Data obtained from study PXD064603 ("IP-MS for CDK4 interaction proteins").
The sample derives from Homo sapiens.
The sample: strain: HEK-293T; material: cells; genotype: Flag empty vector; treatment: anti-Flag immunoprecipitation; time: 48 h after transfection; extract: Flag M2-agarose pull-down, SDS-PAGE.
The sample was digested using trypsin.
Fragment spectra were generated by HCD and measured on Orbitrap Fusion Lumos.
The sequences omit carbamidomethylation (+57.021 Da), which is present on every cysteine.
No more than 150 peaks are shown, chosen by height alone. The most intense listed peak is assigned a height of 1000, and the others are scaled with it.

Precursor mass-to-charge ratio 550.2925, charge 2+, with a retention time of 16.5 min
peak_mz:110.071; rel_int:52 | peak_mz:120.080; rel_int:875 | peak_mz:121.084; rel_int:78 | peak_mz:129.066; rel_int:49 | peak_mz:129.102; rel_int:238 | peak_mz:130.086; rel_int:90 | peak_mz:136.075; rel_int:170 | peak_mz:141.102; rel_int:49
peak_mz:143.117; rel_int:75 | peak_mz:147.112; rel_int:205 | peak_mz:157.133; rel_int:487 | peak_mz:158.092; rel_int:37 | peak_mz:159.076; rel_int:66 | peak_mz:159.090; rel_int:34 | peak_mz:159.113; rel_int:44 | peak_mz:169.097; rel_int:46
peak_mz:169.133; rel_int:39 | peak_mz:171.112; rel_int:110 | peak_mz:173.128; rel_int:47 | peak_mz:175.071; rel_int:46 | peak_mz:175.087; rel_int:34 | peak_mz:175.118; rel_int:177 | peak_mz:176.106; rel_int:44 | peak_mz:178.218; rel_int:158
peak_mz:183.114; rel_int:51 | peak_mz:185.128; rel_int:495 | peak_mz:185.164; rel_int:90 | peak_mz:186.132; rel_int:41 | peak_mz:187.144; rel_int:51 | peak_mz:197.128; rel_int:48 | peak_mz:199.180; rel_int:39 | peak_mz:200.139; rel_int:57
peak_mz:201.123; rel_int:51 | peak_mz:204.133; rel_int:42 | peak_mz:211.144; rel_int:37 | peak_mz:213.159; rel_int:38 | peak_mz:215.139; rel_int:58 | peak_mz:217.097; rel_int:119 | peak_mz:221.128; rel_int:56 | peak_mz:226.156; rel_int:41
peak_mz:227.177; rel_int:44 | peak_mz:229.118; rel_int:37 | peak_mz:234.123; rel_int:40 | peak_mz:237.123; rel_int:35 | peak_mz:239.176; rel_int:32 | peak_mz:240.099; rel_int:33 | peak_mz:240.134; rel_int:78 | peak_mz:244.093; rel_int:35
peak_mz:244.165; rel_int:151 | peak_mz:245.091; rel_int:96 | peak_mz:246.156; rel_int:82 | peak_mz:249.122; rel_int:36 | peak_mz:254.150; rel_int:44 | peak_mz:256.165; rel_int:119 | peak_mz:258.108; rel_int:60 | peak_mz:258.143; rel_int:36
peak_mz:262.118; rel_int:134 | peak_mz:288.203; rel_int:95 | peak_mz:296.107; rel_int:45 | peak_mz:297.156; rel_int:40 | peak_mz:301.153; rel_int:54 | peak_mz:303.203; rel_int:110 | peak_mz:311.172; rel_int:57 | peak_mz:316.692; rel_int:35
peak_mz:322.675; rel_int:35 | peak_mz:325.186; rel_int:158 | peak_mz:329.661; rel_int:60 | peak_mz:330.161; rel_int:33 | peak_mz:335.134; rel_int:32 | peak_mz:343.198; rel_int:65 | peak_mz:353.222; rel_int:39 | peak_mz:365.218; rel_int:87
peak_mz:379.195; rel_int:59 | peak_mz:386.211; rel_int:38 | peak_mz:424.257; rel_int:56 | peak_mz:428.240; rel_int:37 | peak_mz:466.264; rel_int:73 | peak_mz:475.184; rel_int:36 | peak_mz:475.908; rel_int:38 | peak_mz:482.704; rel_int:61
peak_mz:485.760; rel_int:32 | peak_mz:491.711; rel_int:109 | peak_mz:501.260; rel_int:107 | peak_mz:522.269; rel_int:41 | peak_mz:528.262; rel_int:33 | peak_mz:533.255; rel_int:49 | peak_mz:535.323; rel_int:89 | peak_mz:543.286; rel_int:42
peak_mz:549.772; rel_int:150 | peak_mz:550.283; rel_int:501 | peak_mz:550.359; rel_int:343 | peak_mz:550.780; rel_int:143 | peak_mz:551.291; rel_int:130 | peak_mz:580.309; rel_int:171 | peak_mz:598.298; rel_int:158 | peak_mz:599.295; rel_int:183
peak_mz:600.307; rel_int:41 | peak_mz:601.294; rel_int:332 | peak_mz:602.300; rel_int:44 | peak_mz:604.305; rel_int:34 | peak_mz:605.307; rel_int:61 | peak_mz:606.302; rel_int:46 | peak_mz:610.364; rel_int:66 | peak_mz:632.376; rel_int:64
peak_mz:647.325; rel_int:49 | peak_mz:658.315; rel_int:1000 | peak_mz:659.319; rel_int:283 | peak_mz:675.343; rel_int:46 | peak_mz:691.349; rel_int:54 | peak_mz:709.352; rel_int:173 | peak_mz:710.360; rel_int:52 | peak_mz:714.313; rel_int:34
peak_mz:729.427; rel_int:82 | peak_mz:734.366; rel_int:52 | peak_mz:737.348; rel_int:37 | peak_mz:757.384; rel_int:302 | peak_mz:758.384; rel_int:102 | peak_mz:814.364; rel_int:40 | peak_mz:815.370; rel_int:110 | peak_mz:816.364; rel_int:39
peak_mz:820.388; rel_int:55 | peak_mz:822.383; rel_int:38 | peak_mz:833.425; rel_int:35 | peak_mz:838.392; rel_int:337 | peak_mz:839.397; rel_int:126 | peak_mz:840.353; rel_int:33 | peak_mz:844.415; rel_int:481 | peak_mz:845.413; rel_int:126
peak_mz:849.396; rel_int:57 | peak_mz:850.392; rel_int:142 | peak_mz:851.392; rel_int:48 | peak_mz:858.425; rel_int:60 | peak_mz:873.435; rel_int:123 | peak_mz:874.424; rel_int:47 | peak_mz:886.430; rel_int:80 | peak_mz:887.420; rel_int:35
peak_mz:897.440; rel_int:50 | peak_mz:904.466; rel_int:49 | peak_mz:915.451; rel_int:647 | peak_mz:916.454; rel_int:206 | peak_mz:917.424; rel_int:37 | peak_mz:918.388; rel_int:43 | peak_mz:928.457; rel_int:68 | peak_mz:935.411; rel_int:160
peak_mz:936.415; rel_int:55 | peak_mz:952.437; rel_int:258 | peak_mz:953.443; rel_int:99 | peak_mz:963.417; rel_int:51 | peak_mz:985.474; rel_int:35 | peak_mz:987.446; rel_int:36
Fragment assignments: {"175.12": "y1 +R", "246.16": "y2 +A", "601.29": "y5 +PEE", "301.15": "y5²⁺", "658.32": "y6 +G", "329.66": "y6²⁺", "757.38": "y7 +V", "379.20": "y7²⁺", "844.42": "y8 +S", "915.45": "y9 +A", "185.13": "b2 +AL", "256.17": "b3 +A", "343.20": "b4 +S", "158.09": "y1-NH3", "897.44": "y9-H2O", "325.19": "b4-H2O", "424.26": "b5-H2O", "157.13": "a2", "240.13": "internal ASV-H2O", "254.15": "internal VGP", "258.14": "internal ASV", "186.13": "b2 iso1", "330.16": "y6²⁺ iso1", "602.30": "y5 iso1", "659.32": "y6 iso1", "758.38": "y7 iso1", "845.41": "y8 iso1", "916.45": "y9 iso1"}
Candidates:
1) ALASVGPEEAR (confidence 0.99)
Molecular formula: C46H78N14O17; Error: +3.2 ppm; Matched intensity: 35%; Bond coverage: 7 of 10; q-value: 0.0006; Protein: Inositol-trisphosphate 3-kinase B (ITPKB, P27987); Location: 417-427; Protein's organism: Homo sapiens; Precursor neutral mass: 1098.570 Da; Order not shown by the fragments: A1-L2, P7-E9